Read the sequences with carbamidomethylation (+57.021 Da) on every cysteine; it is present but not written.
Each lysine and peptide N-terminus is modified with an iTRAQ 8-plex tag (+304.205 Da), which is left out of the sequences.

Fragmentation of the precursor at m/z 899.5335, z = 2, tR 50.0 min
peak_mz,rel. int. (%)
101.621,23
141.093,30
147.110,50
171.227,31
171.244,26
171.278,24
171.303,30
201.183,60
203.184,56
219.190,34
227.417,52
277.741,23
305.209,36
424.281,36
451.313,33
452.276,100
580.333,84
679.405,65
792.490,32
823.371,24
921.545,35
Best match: FQVLEQGLQK
Certainty: 0.99
Chemical formula: C68[13C]14H136N20[15N]2O22 | Calculated monoisotopic mass: 1797.0610 Da | Precursor error: -4.8 ppm | Share of listed intensity explained: 48% | Bond coverage: 6 of 9 | Organism: Capra hircus | Observed mass: 1797.052 Da | Order taken from the database: Q6-Q9
Fragment ions:
y1: 451.313
b1: 452.276
b2: 580.333
b3: 679.405
b4: 792.490
b5: 921.545
a1: 424.281
cleaved tag: 305.209

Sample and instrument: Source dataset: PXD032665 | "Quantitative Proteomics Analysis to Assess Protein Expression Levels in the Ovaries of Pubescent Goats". Sample organism: Capra hircus. The peptides result from digestion with trypsin. Instrument = Q Exactive HF.